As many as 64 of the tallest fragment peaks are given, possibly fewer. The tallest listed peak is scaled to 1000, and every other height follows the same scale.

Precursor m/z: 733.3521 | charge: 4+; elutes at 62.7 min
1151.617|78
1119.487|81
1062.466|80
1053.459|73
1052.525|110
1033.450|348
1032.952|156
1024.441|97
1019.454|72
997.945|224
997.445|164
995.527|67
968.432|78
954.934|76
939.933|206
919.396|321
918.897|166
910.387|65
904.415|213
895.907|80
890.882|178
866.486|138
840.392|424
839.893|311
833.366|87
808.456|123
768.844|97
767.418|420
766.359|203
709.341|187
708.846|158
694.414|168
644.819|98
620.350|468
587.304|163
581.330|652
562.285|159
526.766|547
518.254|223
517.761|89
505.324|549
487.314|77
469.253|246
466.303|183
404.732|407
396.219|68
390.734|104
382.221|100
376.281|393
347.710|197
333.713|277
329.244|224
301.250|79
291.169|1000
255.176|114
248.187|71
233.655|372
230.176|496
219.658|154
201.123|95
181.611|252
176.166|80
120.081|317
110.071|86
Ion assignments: 110.071: immonium H; 120.081: immonium F; 233.655: b2++; 291.169: b3++; 301.250: a1; 329.244: b1; 347.710: b4++; 376.281: y1; 396.219: b5-NH3++; 404.732: b5++; 466.303: b2; 469.253: b6++; 487.314: y2-H2O; 505.324: y2; 517.761: b7-H2O++; 518.254: b7-NH3++; 526.766: b7++; 562.285: b8++; 581.330: b3; 620.350: y3; 694.414: b4; 708.846: y10++; 766.359: y11++; 767.418: y4; 808.456: b5; 833.366: b12++; 839.893: y12++; 840.392: y12++ 13C; 866.486: y5; 895.907: y13-NH3++; 904.415: y13++; 910.387: b14-NH3++; 918.897: b14++; 919.396: b14++ 13C; 939.933: y14++; 968.432: b15++; 995.527: y6; 997.445: y15++; 997.945: y15++ 13C; 1024.441: b16-NH3++; 1032.952: b16++; 1033.450: b16++ 13C; 1052.525: b7; 1053.459: y16-NH3++; 1151.617: y8
Best candidate: [+229.1629]-VHDLNEDAEFDENGVEVFDEK[+229.1629] with a sodium ion in place of a proton (+21.982 Da) (unlocalised), strong, 90%
From protein: RNA polymerase sigma factor RpoS (rpoS, P13445)
Location: 8-28
Precursor neutral mass: 2929.379 Da

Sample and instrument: Organism of origin: Escherichia coli. Conditions of this sample: strain: DH5-alpha; material: cell lysate digest; medium: LB broth. Digested with trypsin. Acquired on Orbitrap Fusion with HCD.